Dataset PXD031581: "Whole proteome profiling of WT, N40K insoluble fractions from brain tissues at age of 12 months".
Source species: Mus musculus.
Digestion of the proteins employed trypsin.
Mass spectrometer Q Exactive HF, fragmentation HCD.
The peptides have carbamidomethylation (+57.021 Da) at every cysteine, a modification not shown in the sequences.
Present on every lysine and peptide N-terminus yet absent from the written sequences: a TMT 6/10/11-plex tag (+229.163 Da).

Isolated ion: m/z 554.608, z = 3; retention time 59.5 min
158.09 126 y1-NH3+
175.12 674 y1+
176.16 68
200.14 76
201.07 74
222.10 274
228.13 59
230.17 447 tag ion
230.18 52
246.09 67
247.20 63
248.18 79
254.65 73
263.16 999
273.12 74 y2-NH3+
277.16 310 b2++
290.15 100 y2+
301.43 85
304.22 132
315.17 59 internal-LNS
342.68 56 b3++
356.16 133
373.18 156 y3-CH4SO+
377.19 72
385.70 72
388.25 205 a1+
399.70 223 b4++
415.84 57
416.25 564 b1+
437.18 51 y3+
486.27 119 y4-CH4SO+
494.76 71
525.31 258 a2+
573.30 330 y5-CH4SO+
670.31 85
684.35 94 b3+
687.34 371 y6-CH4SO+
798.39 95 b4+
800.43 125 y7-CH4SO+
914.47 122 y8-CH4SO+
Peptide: WHMNLNSLM(+15.99)DR (99%)
Modified residues: oxidation on M9 | Chemical formula: C68[13C]4H113N20[15N]O20S2 | Monoisotopic mass: 1660.8017 Da | Cleavages seen: 7 of 10 | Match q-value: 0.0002 | Species: Mus musculus | Order not fixed by the main ion series: L5-L8